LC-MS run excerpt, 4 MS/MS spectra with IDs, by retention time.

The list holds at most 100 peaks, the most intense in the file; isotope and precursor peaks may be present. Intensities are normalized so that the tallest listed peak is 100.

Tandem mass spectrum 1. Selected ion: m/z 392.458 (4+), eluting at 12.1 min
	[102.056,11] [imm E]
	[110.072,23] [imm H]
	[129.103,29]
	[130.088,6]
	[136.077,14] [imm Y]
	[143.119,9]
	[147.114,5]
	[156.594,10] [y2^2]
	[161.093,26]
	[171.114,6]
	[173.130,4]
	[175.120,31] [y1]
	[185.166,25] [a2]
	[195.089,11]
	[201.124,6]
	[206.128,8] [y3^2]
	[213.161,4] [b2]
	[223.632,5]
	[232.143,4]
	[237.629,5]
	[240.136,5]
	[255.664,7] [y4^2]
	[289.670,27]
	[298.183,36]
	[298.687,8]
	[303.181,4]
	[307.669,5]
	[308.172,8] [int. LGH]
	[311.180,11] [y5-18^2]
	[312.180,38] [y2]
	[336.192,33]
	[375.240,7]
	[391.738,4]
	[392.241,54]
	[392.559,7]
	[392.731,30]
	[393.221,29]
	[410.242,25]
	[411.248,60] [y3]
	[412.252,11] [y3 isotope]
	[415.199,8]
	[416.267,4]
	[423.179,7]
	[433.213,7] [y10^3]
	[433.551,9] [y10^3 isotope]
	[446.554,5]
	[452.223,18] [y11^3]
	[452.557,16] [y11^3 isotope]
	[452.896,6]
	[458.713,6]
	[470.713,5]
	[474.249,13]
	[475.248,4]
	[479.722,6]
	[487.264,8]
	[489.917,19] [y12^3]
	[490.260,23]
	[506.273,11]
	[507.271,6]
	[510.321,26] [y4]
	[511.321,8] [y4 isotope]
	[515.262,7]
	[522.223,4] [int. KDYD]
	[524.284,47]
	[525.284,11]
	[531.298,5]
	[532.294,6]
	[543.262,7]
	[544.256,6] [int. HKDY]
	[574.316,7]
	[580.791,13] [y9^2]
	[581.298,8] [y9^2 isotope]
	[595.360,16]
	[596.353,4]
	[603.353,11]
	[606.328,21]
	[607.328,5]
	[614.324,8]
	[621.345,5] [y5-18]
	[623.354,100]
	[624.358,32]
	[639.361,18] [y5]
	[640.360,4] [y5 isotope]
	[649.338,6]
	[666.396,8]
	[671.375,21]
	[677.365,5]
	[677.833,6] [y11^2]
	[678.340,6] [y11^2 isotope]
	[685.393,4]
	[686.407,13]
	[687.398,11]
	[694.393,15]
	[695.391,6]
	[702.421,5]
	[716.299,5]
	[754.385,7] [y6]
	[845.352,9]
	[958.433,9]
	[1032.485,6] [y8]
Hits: {"VLGHKDYDEVVHR": "secure"}
Calculated mass: 1565.7950 Da; From protein: Glutamate 5-kinase (proB, A0A1M6FHX1)

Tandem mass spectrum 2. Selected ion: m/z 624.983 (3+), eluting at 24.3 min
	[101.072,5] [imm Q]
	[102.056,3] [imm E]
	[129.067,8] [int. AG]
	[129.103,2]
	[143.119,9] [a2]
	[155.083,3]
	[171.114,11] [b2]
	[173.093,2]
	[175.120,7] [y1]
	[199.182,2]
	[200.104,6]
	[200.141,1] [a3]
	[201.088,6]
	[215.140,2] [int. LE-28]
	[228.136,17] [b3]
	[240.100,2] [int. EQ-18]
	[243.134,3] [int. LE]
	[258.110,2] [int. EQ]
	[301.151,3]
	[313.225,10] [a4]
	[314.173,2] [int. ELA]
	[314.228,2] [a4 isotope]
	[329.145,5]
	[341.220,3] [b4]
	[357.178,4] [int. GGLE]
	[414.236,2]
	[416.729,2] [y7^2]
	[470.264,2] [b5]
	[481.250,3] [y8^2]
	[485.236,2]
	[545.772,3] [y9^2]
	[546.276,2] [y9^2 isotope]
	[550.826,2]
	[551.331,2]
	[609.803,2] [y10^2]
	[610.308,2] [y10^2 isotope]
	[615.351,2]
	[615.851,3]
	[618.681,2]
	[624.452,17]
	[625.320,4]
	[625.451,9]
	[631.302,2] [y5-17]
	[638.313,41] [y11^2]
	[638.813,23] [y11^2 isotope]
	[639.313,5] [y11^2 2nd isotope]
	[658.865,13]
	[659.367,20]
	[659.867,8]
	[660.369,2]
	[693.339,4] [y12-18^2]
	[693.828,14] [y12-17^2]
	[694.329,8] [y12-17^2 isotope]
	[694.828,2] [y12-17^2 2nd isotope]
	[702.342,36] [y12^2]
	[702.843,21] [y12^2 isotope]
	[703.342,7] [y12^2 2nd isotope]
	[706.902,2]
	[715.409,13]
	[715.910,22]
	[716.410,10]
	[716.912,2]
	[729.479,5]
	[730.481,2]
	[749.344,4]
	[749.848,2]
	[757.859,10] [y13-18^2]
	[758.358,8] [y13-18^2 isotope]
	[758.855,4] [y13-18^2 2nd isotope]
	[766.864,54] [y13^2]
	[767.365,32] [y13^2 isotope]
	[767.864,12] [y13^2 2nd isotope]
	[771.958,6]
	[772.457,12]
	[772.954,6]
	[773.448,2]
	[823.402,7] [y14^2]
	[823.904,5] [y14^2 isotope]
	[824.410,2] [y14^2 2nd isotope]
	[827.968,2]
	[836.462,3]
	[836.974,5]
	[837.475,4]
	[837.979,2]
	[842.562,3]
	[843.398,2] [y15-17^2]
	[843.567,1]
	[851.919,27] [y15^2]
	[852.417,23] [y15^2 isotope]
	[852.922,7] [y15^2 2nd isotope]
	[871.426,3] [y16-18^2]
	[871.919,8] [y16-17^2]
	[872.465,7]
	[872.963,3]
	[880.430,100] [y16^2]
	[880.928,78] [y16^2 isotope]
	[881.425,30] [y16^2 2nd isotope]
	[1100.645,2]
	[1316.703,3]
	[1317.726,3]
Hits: {"IGGLEQGQEELAGRMER": "secure"}
Calculated mass: 1871.9160 Da; From protein: Chromosome partition protein Smc (SAMN02745219_02459, A0A1M6IZG0)

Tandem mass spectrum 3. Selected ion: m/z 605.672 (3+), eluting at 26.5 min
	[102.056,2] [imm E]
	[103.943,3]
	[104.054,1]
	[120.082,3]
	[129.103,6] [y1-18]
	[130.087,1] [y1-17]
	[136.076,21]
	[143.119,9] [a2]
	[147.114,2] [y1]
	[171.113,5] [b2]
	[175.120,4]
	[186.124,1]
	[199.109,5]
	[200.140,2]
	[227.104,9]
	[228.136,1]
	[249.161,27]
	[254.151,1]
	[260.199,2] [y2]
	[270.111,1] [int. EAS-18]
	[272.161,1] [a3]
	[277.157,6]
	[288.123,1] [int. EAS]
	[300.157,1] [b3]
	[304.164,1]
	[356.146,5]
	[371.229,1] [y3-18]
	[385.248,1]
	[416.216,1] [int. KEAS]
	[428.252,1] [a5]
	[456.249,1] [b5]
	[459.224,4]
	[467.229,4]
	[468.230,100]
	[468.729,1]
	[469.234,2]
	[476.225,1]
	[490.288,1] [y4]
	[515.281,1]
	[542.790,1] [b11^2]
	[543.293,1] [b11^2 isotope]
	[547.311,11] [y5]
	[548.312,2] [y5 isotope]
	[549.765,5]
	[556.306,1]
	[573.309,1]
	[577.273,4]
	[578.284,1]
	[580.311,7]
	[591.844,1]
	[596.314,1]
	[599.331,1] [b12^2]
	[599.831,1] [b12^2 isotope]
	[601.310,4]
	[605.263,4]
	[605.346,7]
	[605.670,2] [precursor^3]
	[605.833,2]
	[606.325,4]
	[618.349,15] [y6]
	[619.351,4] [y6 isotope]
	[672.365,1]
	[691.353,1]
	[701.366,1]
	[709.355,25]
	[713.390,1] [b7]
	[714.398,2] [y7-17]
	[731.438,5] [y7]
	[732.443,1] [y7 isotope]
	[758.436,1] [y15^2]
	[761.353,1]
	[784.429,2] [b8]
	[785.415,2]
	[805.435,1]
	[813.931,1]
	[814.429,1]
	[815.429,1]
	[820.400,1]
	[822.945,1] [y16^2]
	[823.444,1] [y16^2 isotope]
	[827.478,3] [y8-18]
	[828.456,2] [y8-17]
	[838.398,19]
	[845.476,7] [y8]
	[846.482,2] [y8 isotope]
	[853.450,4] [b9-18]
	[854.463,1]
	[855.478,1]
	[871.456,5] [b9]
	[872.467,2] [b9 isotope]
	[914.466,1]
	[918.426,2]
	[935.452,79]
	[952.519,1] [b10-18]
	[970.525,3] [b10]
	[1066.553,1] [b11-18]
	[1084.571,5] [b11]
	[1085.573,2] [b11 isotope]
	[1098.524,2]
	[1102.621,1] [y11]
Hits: {"GLEGVKEASVNLAGTELK": "secure"}
Calculated mass: 1813.9785 Da; From protein: NAD(P)-dependent iron-only hydrogenase catalytic subunit (SAMN02745219_01250, A0A1M6EME0)

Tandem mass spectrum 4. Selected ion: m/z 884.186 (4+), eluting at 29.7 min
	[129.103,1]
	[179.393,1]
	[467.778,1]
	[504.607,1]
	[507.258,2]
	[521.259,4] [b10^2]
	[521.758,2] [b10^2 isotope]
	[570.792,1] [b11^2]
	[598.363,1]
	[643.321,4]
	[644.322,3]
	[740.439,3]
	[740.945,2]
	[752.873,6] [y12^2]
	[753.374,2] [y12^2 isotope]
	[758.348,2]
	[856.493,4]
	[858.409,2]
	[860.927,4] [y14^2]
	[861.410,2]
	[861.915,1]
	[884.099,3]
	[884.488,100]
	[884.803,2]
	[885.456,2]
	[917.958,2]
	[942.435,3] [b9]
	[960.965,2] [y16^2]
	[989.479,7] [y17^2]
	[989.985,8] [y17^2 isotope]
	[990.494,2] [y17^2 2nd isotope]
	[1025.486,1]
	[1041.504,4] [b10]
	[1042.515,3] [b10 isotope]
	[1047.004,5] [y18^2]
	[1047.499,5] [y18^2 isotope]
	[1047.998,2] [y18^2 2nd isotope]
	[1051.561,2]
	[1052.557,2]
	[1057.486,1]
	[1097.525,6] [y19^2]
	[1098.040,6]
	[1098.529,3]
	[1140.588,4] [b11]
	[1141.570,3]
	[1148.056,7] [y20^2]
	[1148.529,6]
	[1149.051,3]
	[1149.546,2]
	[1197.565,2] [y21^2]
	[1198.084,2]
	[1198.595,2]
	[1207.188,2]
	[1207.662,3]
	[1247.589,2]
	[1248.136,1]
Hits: {"VITDHSTMGVVVTTDGSITDIPRENYVEAEER": "probable"}
Calculated mass: 3532.6992 Da; From protein: Stage IV sporulation protein A (SAMN02745219_02031, A0A1M6HIP2)

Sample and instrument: The specimen is from Desulfofundulus sp. TPOSR. Sample conditions: strain: TPOSR (DSM 110707); genome: GCF_011393055.1; material: cells; treatment: methanol (20 mM) as electron donor; time: mid-exponential phase. The proteins underwent trypsin digestion. Spectra from Orbitrap Exploris 480, fragmentation method HCD.